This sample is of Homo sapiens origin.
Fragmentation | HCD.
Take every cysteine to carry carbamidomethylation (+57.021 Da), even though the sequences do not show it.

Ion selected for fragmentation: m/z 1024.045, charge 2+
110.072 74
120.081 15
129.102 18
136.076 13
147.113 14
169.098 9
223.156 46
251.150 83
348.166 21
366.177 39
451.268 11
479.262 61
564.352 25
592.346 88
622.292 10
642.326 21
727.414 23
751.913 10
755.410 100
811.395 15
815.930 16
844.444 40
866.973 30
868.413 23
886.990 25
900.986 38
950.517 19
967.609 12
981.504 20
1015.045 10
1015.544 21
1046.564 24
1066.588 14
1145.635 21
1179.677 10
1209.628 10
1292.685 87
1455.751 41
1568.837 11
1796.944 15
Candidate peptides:
1) HLDLLYPTILGHEGAGIVE	very strong, 99%
Calculated monoisotopic mass: 2046.0786 Da | Explained intensity: 81% | Cleavages seen: 12 of 18 | From protein: Alcohol dehydrogenase 6 (ADH6, P28332) | Protein positions: 58-76 | Organism: Homo sapiens
Labelled peaks: 811.395 -> y8 | 868.413 -> y9 | 981.504 -> y10 | 1292.685 -> y13 | 1455.751 -> y14 | 1568.837 -> y15 | 1796.944 -> y17 | 251.150 -> b2 | 366.177 -> b3 | 479.262 -> b4 | 592.346 -> b5 | 755.410 -> b6 | 1066.588 -> b9 | 1179.677 -> b10 | 815.930 -> b15++ | 844.444 -> b16++ | 900.986 -> b17++ | 950.517 -> b18++ | 348.166 -> b3-H2O | 223.156 -> a2 | 451.268 -> a4 | 564.352 -> a5 | 727.414 -> a6 | 1015.045 -> p-H2O++ | 110.072 -> immonium H | 136.076 -> immonium Y | 1015.544 -> p-H2O++ isotope